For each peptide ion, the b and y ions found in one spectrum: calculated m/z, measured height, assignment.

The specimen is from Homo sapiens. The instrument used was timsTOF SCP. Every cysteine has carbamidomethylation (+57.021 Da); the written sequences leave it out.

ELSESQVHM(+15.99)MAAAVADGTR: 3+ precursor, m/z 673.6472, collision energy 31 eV
330.166 (0.575) [b3];
333.188 (0.870) [y3];
448.215 (0.788) [y4];
519.252 (0.343) [y5];
618.321 (0.185) [y6];
623.787 (0.747) [y12^2];
673.321 (0.760) [y13^2];
674.299 (0.760) [b6];
689.358 (0.658) [y7];
737.350 (1.000) [y14^2];
760.395 (0.226) [y8];
780.867 (0.781) [y15^2];
845.388 (0.966) [y16^2];
888.904 (0.493) [y17^2];
1109.508 (0.384) [y11]

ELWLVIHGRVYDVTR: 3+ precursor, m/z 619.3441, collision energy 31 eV
429.213 (0.846) [b3];
483.262 (1.000) [y8^2];
542.297 (0.608) [b4];
551.791 (0.594) [y9^2];
608.333 (0.860) [y10^2];
653.325 (0.503) [y5];
657.867 (0.608) [y11^2];
714.410 (0.587) [y12^2];
741.399 (0.665) [b12^2];
807.449 (0.951) [y13^2];
863.991 (0.644) [y14^2]

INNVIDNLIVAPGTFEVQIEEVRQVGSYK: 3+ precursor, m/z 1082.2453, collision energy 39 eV
342.177 (0.697) [b3];
441.246 (0.836) [b4];
554.330 (0.565) [b5];
669.357 (0.459) [b6];
783.400 (1.000) [b7];
837.458 (0.803) [y7];
896.484 (0.779) [b8];
1009.568 (0.492) [b9];
1033.531 (0.680) [y18^2];
1069.050 (0.451) [y19^2];
1108.636 (0.959) [b10];
1175.126 (0.729) [y21^2];
1179.673 (0.312) [b11];
1346.203 (0.656) [y24^2];
1346.719 (0.647) [b24^2];
1581.864 (0.894) [b15]

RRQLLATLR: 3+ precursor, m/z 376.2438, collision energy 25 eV
277.680 (1.000) [b4^2];
288.203 (0.400) [y2];
313.210 (0.296) [b2];
334.222 (0.258) [b5^2];
369.740 (0.500) [b6^2];
389.251 (0.408) [y3];
420.264 (0.412) [b7^2];
441.268 (0.300) [b3];
460.288 (0.373) [y4];
476.806 (0.423) [b8^2];
485.811 (0.427) [y8^2];
573.372 (0.196) [y5];
667.436 (0.281) [b5];
814.515 (0.127) [y7];
839.521 (0.319) [b7]

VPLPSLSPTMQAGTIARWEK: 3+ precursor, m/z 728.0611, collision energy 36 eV
310.213 (0.492) [b3];
452.256 (0.627) [y7^2];
516.285 (0.465) [y9^2];
580.315 (0.205) [y10^2];
607.381 (0.286) [b6];
618.336 (0.487) [y4];
689.373 (0.665) [y5];
694.413 (0.178) [b7];
744.885 (0.373) [y13^2];
788.401 (0.600) [y14^2];
802.457 (0.465) [y6];
844.943 (0.660) [y15^2];
888.459 (0.827) [y16^2];
892.514 (0.351) [b9];
903.505 (0.584) [y7];
936.985 (1.000) [y17^2];
960.526 (0.746) [y8];
993.527 (0.541) [y18^2];
1023.554 (0.124) [b10];
1031.563 (0.335) [y9];
1042.054 (0.130) [y19^2];
1159.622 (0.151) [y10];
1290.662 (0.124) [y11];
1391.710 (0.049) [y12]

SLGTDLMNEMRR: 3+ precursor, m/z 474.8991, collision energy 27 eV
258.145 (0.031) [b3];
353.177 (0.324) [y5^2];
475.239 (0.380) [y7^2];
532.752 (0.575) [y8^2];
583.276 (0.181) [y9^2];
587.304 (0.373) [b6];
591.303 (0.286) [y4];
611.787 (1.000) [y10^2];
705.346 (0.153) [y5]

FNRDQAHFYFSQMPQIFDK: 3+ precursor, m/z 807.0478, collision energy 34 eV
435.204 (0.646) [b7^2];
508.738 (0.687) [b8^2];
522.292 (0.256) [y4];
533.247 (0.344) [b4];
650.351 (0.487) [y5];
663.804 (0.287) [b10^2];
732.342 (0.467) [b6];
747.404 (0.502) [y6];
869.401 (0.374) [b7];
878.444 (0.241) [y7];
949.426 (0.518) [b15^2];
1016.470 (1.000) [b8];
1093.535 (0.590) [y9]

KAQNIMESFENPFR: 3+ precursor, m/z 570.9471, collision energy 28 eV
328.198 (0.506) [b3];
408.208 (0.057) [b7^2];
419.240 (0.689) [y3];
442.241 (0.385) [b4];
533.283 (0.977) [y4];
555.325 (0.569) [b5];
662.326 (0.489) [y5];
686.365 (0.885) [b6];
809.394 (0.535) [y6];
815.408 (0.408) [b7];
896.426 (0.270) [y7];
902.440 (1.000) [b8];
1025.469 (0.161) [y8];
1049.508 (0.569) [b9]

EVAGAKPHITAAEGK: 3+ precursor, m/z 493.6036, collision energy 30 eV
300.155 (0.477) [b3];
333.177 (0.674) [y3];
357.177 (0.408) [b4];
404.214 (0.191) [y4];
413.725 (0.362) [y8^2];
452.256 (0.263) [b9^2];
462.251 (0.812) [y9^2];
475.251 (0.365) [y5];
502.780 (0.421) [b10^2];
526.298 (0.237) [y10^2];
538.298 (0.273) [b11^2];
576.299 (1.000) [y6];
590.328 (0.322) [y12^2];
625.846 (0.444) [y13^2];
653.362 (0.201) [b7];
675.380 (0.438) [y14^2];
689.383 (0.885) [y7];
790.421 (0.316) [b8];
826.442 (0.240) [y8];
923.495 (0.582) [y9];
1051.589 (0.352) [y10];
1122.627 (0.217) [y11]

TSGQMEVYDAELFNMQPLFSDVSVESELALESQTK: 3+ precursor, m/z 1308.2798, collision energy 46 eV
592.294 (1.000) [y5];
634.250 (0.854) [b6];
733.319 (0.781) [b7];
1105.573 (0.875) [y10]

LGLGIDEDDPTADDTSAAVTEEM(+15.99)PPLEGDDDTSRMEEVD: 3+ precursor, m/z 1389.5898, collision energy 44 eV
233.113 (0.619) [y2];
362.156 (0.506) [y3];
454.302 (0.559) [b5];
491.198 (0.526) [y4];
622.239 (0.270) [y5];
778.340 (0.408) [y6];
813.399 (0.342) [b8];
865.372 (0.526) [y7];
902.881 (1.000) [y16^2];
928.426 (0.362) [b9];
1155.965 (0.487) [y20^2];
1197.563 (0.526) [b12];
1312.590 (0.322) [b13];
1368.522 (0.151) [y12];
1620.172 (0.138) [y30^2]